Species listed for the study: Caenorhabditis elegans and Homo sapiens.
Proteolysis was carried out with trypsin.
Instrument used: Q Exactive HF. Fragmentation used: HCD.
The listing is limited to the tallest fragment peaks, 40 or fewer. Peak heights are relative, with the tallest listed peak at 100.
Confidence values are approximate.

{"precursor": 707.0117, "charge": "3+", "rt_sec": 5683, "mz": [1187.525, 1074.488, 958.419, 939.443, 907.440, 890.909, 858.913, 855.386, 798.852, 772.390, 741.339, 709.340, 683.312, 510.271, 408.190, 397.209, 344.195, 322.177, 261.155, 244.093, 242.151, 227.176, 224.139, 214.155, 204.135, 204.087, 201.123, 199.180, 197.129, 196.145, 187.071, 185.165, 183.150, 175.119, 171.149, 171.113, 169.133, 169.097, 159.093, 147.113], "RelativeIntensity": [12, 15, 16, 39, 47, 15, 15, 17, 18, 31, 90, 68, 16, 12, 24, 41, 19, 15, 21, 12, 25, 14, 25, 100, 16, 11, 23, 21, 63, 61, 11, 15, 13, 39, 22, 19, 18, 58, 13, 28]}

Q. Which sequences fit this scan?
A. QLPAIDPADRQDIYDM(+15.99)GGK
Confidence: 99%
Alternatives: n/a

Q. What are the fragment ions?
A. y1 = 147.113; y2 = 204.135; a2 = 214.155; b2-H2O = 224.139; b2 = 242.151; y3 = 261.155; b3-NH3 = 322.177; y4-CH4SO = 344.195; int PAID = 397.209; y4 = 408.190; int PADRQD = 683.312; y13-CH4SO^2 = 709.340; y13^2 = 741.339; y14^2 = 798.852; y15^2 = 855.386; y16-CH4SO^2 = 858.913; y16^2 = 890.909; y17-CH4SO^2 = 907.440; y17^2 = 939.443